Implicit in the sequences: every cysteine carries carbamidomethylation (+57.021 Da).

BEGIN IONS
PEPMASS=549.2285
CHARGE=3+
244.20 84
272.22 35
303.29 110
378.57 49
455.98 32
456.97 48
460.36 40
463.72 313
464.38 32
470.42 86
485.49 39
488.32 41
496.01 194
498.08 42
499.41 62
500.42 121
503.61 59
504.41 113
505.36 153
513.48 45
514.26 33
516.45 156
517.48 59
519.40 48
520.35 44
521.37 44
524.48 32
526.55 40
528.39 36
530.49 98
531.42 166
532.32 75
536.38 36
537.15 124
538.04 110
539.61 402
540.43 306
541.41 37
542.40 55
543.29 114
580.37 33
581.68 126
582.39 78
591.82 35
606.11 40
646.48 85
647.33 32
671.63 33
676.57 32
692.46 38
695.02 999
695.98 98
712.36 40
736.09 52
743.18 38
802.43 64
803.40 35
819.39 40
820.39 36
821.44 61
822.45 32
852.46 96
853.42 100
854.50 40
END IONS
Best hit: CPPEYSGYNCDKR
Certainty: 99%
PTMs: only the fixed ones
Calculated monoisotopic mass: 1644.6661 Da
Bond coverage: 7 of 12
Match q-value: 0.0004
Order taken from the database: S6-Y8, N9-D11, K12-R13
Fragment matches:
303.29 → y2
463.72 → y11^3+
496.01 → y12^3+
500.42 → y8^2+
543.29 → prec-H2O^3+
581.68 → y9^2+
646.48 → y10^2+
692.46 → y5
695.02 → y11^2+

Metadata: Taxon: Magallana gigas. Sample details: material: gill mitochondria; extract: phosphoprotein-enriched mitochondrial proteins. Digestion was done with trypsin. MS2 resolution: low (0.5 m/z tolerance).